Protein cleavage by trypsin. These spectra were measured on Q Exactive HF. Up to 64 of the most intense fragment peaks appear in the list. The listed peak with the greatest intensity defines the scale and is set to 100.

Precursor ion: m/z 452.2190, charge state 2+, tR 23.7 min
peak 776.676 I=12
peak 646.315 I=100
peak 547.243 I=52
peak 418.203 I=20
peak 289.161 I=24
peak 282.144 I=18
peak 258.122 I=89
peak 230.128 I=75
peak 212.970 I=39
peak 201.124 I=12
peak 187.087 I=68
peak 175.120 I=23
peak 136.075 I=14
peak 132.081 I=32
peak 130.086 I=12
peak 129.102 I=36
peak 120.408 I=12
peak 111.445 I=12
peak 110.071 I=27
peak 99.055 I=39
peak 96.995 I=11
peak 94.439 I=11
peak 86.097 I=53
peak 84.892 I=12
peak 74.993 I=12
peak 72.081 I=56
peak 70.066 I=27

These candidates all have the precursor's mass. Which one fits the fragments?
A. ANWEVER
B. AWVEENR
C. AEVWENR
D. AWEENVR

B, AWVEENR. Matched b and y ions: 1 for A, 6 for B, 3 for C and 3 for D.

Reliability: firm, 99%
Interpreted peaks:
ion	m/z
y(5)	646.315
b(2)	258.122
a(2)	230.128
immonium V	72.081
y(4)	547.243
y(2)	289.161
y(1)	175.120
y(3)	418.203